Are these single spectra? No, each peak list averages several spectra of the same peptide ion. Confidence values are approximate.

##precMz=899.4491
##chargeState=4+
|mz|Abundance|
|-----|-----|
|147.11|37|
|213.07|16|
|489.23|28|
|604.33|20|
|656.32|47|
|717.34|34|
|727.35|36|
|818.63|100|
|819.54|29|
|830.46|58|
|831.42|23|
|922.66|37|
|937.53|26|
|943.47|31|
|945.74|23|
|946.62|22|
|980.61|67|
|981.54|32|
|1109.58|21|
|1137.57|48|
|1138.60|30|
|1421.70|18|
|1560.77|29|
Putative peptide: RPVSTDAPITVHDVM(ox)PTGPDAPDEHIILDENVK (probable, 90%)
Calculated monoisotopic mass: 3593.7672 Da
Fragment ions: b15(2+) 818.63, y18(2+) 980.61, y7 830.46, b11 1137.57, b6 656.32, b26(3+) 922.66, y1 147.11, b7 727.35, y6 717.34, y8 943.47, b11 M+1 1138.60, y4 489.23, b9 937.53, y7 M+1 831.42, b18(2+) 945.74, a11 1109.58, y5 604.33, y12 1421.70

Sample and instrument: Species sampled: Zea mays. Fragmentation type: HCD. Expect fragment mass errors of up to 0.5 m/z.